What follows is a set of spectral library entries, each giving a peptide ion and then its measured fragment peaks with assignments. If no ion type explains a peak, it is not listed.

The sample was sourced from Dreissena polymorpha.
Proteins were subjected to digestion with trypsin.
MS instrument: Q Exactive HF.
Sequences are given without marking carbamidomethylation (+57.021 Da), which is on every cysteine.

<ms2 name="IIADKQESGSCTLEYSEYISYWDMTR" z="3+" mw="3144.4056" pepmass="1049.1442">
<mz_values>958.408 1071.495 1234.555 1450.630 871.375 708.313 407.207 1613.697 1363.599 227.175 522.235 1029.532 380.146 1742.743 798.441 362.135 276.166 1532.731 1189.551 217.082 1290.604 1345.590 1272.585 885.468 293.112 243.134 265.117 251.102 637.300 636.795 298.212 413.241 223.107 1385.671 669.392 645.800 1011.508 691.290 262.085 1171.539</mz_values>
<intensity_values>999 479 444 396 353 302 292 241 223 221 190 130 123 122 94 91 72 72 71 68 65 55 52 52 50 49 45 44 27 26 25 25 24 24 24 23 22 22 22 21</intensity_values>
<label>"y7" "y8" "y9" "y11" "y6" "y5" "y3" "y12" "y10" "b2" "y4" "b10" "internal-EYS" "y13" "b7" "internal-EYS-18" "y2" "b14" "b11" "internal-ES" "b12" "y10-18" "b12-18" "b8" "internal-EY" "internal-LE" "internal-EY-28" "internal-YS" "b12-18(2+) iso1" "b12-18(2+)" "b3" "b4" "internal-YS-28" "b13-18" "b6" "b12(2+)" "b10-18" "y5-17" "internal-CT" "b11-18"</label>
</ms2>
Conf.: 0.99

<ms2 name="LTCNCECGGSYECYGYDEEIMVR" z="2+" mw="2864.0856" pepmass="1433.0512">
<mz_values>1111.512 776.401 405.228 1274.579 1563.650 1927.811 891.423 1726.708 1870.744 2087.809 647.353 518.312 1054.490 1813.725 275.080 274.187 2216.834 1545.650 290.081 376.128 489.214 357.159 761.268 435.109</mz_values>
<intensity_values>999 708 626 528 528 511 491 443 311 304 294 275 271 251 249 114 108 99 97 92 92 81 81 75</intensity_values>
<label>"y9" "y6" "y3" "y10" "y12" "y16" "y7" "y13" "y15" "y17" "y5" "y4" "y8" "y14" "internal-CN" "y2" "y18" "y12-18" "internal-CE" "internal-TCN" "b4" "b3-18" "b6-17" "internal-CNC"</label>
</ms2>
Conf.: 0.99

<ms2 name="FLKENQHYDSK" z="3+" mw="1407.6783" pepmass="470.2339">
<mz_values>120.081 129.102 233.165 234.145 110.071 147.112 130.086 136.076 349.169 216.134 416.156 574.763 1020.450 649.291</mz_values>
<intensity_values>999 745 370 332 288 166 134 60 58 58 47 39 38 35</intensity_values>
<label>"Imm-F" "y1-18" "a2" "y2" "Imm-H" "y1" "y1-17" "Imm-Y" "y3" "y2-18" "internal-HYD" "y9(2+)" "y8" "y5"</label>
</ms2>
Conf.: 0.99